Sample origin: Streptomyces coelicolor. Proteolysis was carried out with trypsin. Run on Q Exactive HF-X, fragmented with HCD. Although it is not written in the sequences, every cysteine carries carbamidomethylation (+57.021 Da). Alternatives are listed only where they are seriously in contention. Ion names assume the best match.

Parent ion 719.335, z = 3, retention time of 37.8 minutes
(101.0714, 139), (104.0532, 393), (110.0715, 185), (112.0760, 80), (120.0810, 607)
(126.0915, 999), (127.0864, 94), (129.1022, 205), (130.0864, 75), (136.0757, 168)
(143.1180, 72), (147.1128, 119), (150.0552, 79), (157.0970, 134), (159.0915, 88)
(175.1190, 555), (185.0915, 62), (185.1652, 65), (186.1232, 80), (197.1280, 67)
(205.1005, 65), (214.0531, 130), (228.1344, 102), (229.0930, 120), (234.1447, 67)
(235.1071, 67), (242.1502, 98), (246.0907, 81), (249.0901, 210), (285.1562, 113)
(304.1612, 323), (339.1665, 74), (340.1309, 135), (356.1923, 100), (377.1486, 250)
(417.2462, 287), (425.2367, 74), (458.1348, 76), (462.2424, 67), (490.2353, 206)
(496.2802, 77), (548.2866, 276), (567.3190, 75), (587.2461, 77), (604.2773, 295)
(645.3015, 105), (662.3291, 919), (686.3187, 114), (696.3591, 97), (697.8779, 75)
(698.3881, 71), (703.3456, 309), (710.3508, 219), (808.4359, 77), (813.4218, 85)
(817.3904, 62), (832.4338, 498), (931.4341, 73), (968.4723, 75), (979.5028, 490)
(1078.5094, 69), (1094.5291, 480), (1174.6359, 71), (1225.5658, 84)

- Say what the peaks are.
  126.0915 (imm(K(ac)-NH3)), 662.3291 (y5), 120.0810 (imm(F)), 175.1190 (y1), 832.4338 (y6), 979.5028 (y7), 1094.5291 (y8), 104.0532 (imm(M)), 304.1612 (y2), 703.3456 (b6), 604.2773 (b5), 417.2462 (y3), 548.2866 (y4), 377.1486 (b3), 249.0901 (b2), 490.2353 (b4), 129.1022 (internal-VG-CO), 101.0714 (imm(Q)), 157.0970 (internal-VG), 229.0930 (internal-GGN), 686.3187 (b6-NH3), 285.1562 (internal-K(ac)N), 645.3015 (y5-NH3), 228.1344 (internal-LN), 356.1923 (internal-QLN), 242.1502 (internal-QL), 1225.5658 (y9), 246.0907 (internal-NM), 587.2461 (b5-NH3), 931.4341 (b9), 143.1180 (imm(K(ac))), 817.3904 (b8), 185.0915 (b2-CH4SO)

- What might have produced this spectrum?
  1) TM(ox)QLNVGGNMDFK(ac)NMLER - 99%